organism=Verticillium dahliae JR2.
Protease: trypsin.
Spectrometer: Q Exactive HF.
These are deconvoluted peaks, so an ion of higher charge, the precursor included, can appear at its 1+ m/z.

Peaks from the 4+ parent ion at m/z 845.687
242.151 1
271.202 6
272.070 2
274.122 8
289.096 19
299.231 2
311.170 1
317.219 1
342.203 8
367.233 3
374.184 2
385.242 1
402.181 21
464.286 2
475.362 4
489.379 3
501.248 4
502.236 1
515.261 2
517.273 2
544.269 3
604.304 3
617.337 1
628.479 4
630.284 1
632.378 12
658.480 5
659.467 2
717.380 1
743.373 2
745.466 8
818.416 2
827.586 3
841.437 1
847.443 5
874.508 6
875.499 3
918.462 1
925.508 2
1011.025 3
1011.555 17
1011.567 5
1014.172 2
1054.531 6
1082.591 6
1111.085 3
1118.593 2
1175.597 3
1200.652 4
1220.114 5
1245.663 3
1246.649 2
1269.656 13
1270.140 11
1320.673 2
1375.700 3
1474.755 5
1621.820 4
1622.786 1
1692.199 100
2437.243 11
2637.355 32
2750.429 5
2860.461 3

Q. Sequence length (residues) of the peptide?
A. The peptide is 31 residues long.

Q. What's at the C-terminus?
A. Lysine (K).

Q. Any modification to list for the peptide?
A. Yes, modified as follows: carbamidomethylation on C4.

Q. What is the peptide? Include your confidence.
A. DIIC[+57.0215]QIVTSEISGDKVFSAAYAHELPAFGIK
Certainty: 99%

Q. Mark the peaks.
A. 2637.36: y25+, 402.18: int. IC[+57.0215]Q, 1269.66: y24++, 632.38: y6+, 2437.24: y23+, 342.20: b3+, 745.47: y7+, 1054.53: y20++, 1082.59: y10+, 874.51: y8+, 2750.43: y26+, 1011.57: y9+, 1474.76: y14+, 501.25: int. C[+57.0215]QIV, 1621.82: y15+, 1245.66: y11+, 1111.09: y21++, 1175.60: y22++, 1011.03: y19++, 1375.70: y26++, 2860.46: y27-H2O+, 515.26: int. IIC[+57.0215]Q, 464.29: y4+, 743.37: b6+, 502.24: b4+, 317.22: y3+, 841.44: precursor-NH3++++, 630.28: b5+

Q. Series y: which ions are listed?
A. y3, y4, y6, y7, y8, y9, y10, y11, y14, y15, y19, y20, y21, y22, y23, y24, y25 and y26.

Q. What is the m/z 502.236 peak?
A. Peak at m/z 502.236, assigned b4+: the first 4 residues (DIIC), charge 1+.

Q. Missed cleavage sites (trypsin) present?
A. 1 left uncut: after K15.

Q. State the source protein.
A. Large ribosomal subunit protein uL18 C-terminal eukaryotes domain-containing protein (BJF96_g1515, A0AA45AQQ0), residues 59 to 89 (shared; other genes: 1).